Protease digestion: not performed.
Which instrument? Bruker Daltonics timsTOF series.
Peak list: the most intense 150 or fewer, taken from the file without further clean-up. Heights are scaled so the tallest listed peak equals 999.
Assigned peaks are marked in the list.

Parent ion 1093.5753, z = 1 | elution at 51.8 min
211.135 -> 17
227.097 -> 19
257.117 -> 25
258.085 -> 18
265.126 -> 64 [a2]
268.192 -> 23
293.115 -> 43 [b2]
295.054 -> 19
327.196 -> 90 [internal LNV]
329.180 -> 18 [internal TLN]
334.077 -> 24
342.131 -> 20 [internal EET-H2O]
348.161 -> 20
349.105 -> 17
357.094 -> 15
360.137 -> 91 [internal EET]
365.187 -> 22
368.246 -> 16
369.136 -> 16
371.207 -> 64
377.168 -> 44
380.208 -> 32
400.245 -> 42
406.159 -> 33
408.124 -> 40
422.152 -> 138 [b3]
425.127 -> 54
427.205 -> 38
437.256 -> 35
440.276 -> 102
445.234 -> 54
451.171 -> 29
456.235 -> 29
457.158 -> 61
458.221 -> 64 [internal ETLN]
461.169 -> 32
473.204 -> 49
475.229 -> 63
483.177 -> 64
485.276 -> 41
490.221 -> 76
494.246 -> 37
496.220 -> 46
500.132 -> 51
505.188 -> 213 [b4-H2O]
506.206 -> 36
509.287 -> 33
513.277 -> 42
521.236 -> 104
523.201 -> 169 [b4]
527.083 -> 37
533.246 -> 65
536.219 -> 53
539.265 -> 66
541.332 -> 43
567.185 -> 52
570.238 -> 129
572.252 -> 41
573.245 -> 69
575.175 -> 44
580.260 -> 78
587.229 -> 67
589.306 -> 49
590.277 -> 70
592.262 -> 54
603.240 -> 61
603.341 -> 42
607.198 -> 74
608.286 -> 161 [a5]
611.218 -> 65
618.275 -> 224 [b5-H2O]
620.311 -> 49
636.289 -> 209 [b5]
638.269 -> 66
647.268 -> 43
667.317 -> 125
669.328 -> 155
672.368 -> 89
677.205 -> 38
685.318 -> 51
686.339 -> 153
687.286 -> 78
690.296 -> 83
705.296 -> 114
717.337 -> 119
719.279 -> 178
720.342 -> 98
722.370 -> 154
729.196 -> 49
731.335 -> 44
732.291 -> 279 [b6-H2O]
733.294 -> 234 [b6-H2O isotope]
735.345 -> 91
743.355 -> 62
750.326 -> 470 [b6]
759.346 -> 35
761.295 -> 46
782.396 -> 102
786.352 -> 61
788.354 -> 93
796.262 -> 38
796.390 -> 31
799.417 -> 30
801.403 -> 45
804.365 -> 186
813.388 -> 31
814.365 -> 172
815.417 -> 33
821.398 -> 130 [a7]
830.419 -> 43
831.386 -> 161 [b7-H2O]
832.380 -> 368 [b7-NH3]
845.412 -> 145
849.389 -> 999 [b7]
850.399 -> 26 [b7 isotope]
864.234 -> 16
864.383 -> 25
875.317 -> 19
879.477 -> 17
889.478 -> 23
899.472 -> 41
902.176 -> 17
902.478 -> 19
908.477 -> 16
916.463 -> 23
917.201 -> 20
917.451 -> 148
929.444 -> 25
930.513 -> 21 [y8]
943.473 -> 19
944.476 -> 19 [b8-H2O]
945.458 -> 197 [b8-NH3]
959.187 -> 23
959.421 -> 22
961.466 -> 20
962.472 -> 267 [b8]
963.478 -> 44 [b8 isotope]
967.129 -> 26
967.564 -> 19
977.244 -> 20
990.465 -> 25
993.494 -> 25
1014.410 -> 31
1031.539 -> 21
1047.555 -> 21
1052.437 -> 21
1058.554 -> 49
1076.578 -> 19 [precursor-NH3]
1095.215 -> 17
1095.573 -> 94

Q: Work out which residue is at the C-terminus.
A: Leucine or isoleucine (L/I)

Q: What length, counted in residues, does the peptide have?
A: 9 amino acid residues.

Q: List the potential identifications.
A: YEETLNVLL (confidence 99%)

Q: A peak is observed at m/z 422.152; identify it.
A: Assignment for m/z 422.152: b3, i.e. the first 3 residues (YEE), charge 1+.

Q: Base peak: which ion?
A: m/z: 849.389 | Ion: b7 | Description: the first 7 residues (YEETLNV), charge 1+